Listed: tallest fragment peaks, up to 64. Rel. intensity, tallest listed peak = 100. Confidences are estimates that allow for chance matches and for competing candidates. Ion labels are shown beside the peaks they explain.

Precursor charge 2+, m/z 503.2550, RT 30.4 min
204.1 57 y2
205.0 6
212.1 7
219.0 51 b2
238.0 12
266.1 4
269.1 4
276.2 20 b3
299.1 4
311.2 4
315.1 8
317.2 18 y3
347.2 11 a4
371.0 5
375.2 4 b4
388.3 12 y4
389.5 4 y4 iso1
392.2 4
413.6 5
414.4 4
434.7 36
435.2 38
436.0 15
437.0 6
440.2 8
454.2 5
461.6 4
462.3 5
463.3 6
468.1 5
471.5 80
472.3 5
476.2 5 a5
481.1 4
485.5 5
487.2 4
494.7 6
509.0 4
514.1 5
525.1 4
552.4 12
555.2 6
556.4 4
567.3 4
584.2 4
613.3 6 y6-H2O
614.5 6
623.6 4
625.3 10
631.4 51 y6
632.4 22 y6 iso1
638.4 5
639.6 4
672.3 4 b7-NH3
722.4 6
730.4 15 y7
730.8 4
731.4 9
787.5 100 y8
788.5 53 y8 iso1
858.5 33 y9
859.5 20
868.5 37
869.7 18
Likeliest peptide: M(ox)AGVENALGK
Estimated probability: 99%
Elemental formula: C41H72N12O15S
Monoisotopic mass: 1004.4961 Da
Precursor error: -0.6 ppm
Matched intensity: 50%
Backbone bonds with an ion: 7 of 9
Precursor neutral mass: 1004.495 Da

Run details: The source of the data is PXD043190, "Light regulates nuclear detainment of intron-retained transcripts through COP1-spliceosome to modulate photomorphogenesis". The sample comes from Arabidopsis thaliana. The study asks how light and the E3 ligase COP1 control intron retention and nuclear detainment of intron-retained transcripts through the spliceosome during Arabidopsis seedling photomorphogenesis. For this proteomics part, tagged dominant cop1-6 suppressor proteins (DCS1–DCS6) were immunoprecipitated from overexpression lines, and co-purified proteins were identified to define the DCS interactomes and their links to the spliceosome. Proteins were digested with trypsin. The peptide ions were fragmented by HCD; the mass spectrometer was Orbitrap Fusion. Low-resolution MS/MS; allow 0.5 m/z on fragment masses.